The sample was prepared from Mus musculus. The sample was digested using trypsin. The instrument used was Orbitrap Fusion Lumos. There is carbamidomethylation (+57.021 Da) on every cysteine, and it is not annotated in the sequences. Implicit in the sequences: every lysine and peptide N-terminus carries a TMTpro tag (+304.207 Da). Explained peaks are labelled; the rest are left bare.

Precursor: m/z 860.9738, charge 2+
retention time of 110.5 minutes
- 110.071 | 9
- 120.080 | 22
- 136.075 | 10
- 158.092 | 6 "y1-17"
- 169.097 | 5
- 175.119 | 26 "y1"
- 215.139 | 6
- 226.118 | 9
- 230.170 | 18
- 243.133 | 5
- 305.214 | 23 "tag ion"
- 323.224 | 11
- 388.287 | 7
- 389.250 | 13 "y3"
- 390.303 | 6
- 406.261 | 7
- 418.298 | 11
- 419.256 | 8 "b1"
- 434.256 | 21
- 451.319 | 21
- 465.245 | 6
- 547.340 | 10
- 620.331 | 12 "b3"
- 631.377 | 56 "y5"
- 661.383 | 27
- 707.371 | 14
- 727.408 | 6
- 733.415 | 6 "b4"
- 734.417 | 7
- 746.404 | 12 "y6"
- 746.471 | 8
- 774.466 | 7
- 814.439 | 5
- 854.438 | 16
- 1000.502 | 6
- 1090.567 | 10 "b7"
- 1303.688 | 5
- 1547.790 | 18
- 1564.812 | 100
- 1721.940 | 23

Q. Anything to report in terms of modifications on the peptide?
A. None.

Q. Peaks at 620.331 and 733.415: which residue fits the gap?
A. That is a gap of 113.084, so it matches leucine or isoleucine (L/I) (residue mass 113.084).

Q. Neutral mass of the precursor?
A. Neutral mass = 2 × (m/z − 1.00728) = 1719.933 Da.

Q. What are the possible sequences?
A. NSNILEDLETLR
How sure: 99%
Other possibilities: none in contention

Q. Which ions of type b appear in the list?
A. b1, b3, b4 and b7.

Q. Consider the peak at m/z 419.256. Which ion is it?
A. m/z 419.256 is b1: the first residue (N), charge 1+.

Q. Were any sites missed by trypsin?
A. No, none.

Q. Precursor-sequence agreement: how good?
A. Error +0.2 ppm vs. calculated m/z 860.9737.